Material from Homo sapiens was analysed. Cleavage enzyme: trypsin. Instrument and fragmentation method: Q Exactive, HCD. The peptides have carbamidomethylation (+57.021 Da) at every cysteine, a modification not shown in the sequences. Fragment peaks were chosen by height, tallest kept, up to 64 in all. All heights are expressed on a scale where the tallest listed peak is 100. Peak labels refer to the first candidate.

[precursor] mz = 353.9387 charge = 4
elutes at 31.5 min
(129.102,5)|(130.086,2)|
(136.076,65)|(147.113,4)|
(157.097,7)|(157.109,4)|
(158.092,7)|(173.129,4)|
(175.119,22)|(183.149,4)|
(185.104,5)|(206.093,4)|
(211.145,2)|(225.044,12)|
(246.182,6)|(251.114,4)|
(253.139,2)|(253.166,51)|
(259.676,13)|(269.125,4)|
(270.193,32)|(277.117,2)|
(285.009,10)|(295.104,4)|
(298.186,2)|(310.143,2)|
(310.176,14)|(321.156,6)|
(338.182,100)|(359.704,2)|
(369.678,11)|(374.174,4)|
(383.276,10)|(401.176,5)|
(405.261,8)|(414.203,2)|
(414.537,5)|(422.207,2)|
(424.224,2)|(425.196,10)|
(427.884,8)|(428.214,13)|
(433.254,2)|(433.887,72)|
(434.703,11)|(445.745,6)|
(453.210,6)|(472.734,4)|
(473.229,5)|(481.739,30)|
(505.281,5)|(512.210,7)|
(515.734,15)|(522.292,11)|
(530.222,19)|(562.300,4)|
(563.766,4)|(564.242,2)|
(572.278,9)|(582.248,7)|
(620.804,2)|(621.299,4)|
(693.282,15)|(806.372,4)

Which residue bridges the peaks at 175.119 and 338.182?
Gap: 163.063 | Match: tyrosine (Y) | Residue mass: 163.063

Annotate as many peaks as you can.
ion	m/z
y1	175.119
y2	338.182
y3	453.210
y4	582.248
y5^2+	369.678
y7^2+	515.734
y8^2+	572.278
y9^3+	433.887
b2	270.193
b3	383.276
y1-18	157.109
y1-17	158.092
y2-17	321.156
y4-18	564.242
y6-18^2+	425.196
y8-17^2+	563.766
b2-17	253.166
int(RED)	401.176
int(RLY)	433.254
int(ERED)	530.222
int(RLYE)	562.300
immonium Y	136.076

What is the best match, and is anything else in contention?
IRLYEREDYR [99%]

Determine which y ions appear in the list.
y1, y2, y3, y4, y5, y7, y8 and y9.

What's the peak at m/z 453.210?
Assignment for m/z 453.210: y3, i.e. the last 3 residues (DYR), charge 1+.

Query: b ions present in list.
b2 and b3.